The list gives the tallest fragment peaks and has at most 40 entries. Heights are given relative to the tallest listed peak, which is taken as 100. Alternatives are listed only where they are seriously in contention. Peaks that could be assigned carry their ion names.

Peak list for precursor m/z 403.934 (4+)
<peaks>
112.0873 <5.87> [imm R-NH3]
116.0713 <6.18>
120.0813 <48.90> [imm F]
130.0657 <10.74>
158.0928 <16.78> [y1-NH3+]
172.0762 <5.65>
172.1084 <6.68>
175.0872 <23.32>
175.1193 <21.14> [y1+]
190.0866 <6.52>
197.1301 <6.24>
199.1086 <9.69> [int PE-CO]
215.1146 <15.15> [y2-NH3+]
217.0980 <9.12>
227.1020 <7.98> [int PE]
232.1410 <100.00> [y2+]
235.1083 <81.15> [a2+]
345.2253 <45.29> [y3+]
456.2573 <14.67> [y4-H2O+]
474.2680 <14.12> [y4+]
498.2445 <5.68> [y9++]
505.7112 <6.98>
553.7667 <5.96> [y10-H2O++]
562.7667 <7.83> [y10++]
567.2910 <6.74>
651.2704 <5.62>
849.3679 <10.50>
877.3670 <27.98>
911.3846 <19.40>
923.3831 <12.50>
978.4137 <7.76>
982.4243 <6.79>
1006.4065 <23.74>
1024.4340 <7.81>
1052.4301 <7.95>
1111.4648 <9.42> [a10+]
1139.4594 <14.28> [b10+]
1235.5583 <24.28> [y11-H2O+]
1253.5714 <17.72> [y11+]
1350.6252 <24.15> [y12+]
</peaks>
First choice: DFPEEVAIAEELGR and a calcium ion in place of two protons (+37.947 Da), position not fixed by the fragments (strong)
From protein: Pro-glucagon (Gcg, P55095)
Species: Mus musculus

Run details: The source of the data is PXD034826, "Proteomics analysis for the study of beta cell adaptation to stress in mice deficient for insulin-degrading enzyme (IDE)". Taxonomy: Mus musculus. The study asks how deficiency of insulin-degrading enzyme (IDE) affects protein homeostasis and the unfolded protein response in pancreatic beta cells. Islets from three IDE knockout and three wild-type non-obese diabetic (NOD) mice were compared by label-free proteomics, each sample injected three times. The sample: strain: NOD; material: pancreatic islets. The protein sample was treated with trypsin for digestion. Note that the instrument was timsTOF. Multiply charged fragments may be listed at their singly charged m/z, since the data were charge-deconvoluted.